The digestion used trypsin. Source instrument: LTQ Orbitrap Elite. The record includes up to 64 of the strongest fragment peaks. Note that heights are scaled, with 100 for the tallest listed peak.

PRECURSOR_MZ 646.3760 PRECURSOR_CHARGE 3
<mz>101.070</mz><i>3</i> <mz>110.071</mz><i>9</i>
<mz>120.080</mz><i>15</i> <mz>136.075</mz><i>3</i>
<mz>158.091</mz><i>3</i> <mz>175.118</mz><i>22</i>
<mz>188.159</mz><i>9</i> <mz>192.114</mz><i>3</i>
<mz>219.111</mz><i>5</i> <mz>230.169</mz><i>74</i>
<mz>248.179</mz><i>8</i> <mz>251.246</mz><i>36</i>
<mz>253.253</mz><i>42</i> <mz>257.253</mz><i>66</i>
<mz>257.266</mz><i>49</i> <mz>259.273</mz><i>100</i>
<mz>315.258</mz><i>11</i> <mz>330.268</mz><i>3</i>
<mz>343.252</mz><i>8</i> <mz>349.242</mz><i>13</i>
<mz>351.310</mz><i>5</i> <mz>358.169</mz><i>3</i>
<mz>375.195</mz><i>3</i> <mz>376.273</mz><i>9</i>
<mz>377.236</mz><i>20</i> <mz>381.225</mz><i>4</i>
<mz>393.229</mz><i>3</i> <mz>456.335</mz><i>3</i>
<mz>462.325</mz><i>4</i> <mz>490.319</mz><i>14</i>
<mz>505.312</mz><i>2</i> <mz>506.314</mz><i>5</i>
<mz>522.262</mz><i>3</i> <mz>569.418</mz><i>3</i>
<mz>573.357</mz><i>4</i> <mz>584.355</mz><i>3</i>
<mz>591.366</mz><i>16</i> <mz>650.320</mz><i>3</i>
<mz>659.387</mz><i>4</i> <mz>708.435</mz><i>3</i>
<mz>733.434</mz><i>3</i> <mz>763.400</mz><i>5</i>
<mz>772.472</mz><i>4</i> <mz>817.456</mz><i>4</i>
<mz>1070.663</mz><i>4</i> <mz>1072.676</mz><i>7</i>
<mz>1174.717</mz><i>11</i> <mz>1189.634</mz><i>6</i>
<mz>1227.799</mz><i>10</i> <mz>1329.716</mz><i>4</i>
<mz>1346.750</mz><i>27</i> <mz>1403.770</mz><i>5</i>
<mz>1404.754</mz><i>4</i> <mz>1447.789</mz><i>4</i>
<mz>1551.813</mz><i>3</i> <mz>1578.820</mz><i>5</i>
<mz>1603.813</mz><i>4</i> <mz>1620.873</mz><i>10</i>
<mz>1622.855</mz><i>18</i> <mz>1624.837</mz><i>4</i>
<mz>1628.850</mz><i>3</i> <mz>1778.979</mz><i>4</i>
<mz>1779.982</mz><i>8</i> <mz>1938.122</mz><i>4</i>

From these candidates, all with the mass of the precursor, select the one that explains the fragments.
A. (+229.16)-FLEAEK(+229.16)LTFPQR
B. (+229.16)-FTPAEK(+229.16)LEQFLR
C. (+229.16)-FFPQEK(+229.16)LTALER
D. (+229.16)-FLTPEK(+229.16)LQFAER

The peptide is (+229.16)-FLTPEK(+229.16)LQFAER (D). b and y ions with a match: 5 for A, 2 for B, 2 for C and 13 for D.

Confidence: 99%
Peaks accounted for: y1 175.118; y3 375.195; y4 522.262; y5 650.320; y6 763.400; y9 1346.750; y10 1447.789; b1 377.236; b2 490.319; b3 591.366; b5 817.456; b6 1174.717; b8++ 708.435; y1-NH3 158.091; y3-NH3 358.169; y9-NH3 1329.716; b3-H2O 573.357; a1 349.242; a2 462.325; internal-PEK(+229.16) 584.355; imm. Q 101.070; imm. F 120.080; cleaved tag 230.169